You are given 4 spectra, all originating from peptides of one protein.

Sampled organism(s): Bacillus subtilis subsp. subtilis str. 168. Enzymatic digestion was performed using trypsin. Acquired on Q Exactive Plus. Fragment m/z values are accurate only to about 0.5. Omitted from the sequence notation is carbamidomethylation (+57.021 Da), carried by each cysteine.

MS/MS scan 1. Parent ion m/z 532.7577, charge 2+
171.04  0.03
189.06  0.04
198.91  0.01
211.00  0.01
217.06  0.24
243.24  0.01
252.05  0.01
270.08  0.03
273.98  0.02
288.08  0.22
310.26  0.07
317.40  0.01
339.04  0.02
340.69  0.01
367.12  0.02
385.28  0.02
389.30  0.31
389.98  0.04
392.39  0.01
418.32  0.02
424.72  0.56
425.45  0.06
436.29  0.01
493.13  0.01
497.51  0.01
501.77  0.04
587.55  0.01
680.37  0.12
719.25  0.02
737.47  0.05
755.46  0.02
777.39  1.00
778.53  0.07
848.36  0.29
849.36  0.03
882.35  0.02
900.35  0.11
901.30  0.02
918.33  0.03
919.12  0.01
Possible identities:
  TDAPCPIYK	99%
Fragment assignments: 310.26: y2, 680.37: y5, 777.39: y6, 389.30: y6++, 848.36: y7, 424.72: y7++, 217.06: b2, 288.08: b3, 918.33: b8, 270.08: b3-H2O, 367.12: b4-H2O, 900.35: b8-H2O, 189.06: a2, 778.53: y6 isotope, 849.36: y7 isotope, 901.30: b8-H2O isotope

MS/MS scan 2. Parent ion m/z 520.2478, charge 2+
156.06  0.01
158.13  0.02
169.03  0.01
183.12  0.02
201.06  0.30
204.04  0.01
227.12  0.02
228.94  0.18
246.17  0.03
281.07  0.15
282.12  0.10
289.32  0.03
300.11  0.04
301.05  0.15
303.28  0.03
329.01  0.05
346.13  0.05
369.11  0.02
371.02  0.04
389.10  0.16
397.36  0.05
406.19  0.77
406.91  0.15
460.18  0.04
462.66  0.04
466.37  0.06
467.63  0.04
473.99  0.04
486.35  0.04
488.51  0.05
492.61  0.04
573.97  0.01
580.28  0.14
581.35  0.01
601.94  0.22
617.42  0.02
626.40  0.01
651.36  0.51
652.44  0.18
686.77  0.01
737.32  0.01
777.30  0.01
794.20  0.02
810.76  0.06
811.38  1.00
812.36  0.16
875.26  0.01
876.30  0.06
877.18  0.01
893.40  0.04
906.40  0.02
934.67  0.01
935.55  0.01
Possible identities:
  DICANYGVK	99%
Fragment assignments: 246.17: y2, 303.28: y3, 466.37: y4, 580.28: y5, 651.36: y6, 811.38: y7, 406.19: y7++, 462.66: y8++, 228.94: b2, 389.10: b3, 460.18: b4, 737.32: b6, 893.40: b8, 371.02: b3-H2O, 876.30: b8-NH3, 201.06: a2, 581.35: y5 isotope, 652.44: y6 isotope, 812.36: y7 isotope, 877.18: b8-NH3 isotope

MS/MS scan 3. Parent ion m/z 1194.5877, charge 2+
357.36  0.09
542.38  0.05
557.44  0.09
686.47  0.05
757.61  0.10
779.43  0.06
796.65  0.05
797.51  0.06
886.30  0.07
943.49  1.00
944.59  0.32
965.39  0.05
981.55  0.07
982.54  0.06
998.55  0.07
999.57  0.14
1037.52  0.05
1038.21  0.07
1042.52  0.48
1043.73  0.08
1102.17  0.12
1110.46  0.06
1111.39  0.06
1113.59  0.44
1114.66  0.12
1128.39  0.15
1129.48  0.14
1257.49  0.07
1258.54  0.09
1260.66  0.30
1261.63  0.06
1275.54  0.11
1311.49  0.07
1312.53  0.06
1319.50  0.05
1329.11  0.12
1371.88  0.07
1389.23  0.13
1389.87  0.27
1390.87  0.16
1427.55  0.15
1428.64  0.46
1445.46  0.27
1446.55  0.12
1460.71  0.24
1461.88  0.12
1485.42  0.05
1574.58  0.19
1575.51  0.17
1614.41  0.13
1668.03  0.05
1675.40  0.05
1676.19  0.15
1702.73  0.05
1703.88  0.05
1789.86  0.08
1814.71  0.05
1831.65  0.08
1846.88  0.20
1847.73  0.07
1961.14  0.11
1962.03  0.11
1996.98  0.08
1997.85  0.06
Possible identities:
  NAELNGNTNAEFAVGEAETVIPK	99%
Fragment assignments: 357.36: y3, 686.47: y6, 757.61: y7, 943.49: y9, 1042.52: y10, 1113.59: y11, 1260.66: y12, 1389.87: y13, 1460.71: y14, 1574.58: y15, 1789.86: y17, 1846.88: y18, 1961.14: y19, 1037.52: y20++, 1102.17: y21++, 542.38: b5, 999.57: b10, 1128.39: b11, 1275.54: b12, 1445.46: b14, 1702.73: b17, 1831.65: b18, 1371.88: y13-H2O, 797.51: b8-NH3, 981.55: b10-H2O, 1110.46: b11-H2O, 1111.39: b11-NH3, 1257.49: b12-H2O, 1258.54: b12-NH3, 1427.55: b14-H2O, 1428.64: b14-NH3, 1814.71: b18-NH3, 557.44: y5 or y11++, 944.59: y9 isotope, 1114.66: y11 isotope, 1129.48: b11 isotope, 1261.63: y12 isotope, 1390.87: y13 isotope, 1446.55: b14 isotope, 1461.88: y14 isotope, 1575.51: y15 isotope, 1703.88: b17 isotope, 1847.73: y18 isotope, 1962.03: y19 isotope

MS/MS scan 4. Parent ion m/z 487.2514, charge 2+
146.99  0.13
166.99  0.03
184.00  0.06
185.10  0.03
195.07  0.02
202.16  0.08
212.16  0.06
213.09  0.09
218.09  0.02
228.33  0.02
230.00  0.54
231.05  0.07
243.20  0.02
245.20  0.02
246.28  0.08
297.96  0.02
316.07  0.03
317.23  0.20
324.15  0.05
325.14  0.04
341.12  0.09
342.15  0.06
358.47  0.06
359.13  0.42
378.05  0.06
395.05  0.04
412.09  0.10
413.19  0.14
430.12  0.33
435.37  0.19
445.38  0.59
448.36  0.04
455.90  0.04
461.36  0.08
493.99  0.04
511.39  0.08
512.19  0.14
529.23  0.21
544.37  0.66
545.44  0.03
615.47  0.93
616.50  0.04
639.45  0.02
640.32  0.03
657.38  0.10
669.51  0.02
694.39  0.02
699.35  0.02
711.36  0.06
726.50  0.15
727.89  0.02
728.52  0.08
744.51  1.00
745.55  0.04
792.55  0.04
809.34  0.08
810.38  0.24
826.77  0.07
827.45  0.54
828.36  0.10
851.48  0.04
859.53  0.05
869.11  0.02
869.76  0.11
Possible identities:
  NDEAVQAVK	99%
Fragment assignments: 146.99: y1, 246.28: y2, 317.23: y3, 445.38: y4, 544.37: y5, 615.47: y6, 744.51: y7, 859.53: y8, 230.00: b2, 359.13: b3, 430.12: b4, 529.23: b5, 657.38: b6, 728.52: b7, 827.45: b8, 726.50: y7-H2O, 212.16: b2-H2O, 213.09: b2-NH3, 341.12: b3-H2O, 412.09: b4-H2O, 413.19: b4-NH3, 511.39: b5-H2O, 512.19: b5-NH3, 640.32: b6-NH3, 711.36: b7-NH3, 809.34: b8-H2O, 810.38: b8-NH3, 202.16: a2, 545.44: y5 isotope, 616.50: y6 isotope, 745.55: y7 isotope, 828.36: b8 isotope

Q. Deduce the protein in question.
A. 23S rRNA (uracil-C(5))-methyltransferase RlmCD (rlmCD, O31503).

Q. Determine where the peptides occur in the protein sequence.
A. TDAPCPIYK (73-81), NDEAVQAVK (173-181), DICANYGVK (182-190), NAELNGNTNAEFAVGEAETVIPK (352-374).

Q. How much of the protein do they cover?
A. Of the 459 residues in the protein, the peptides cover 50, or 11%.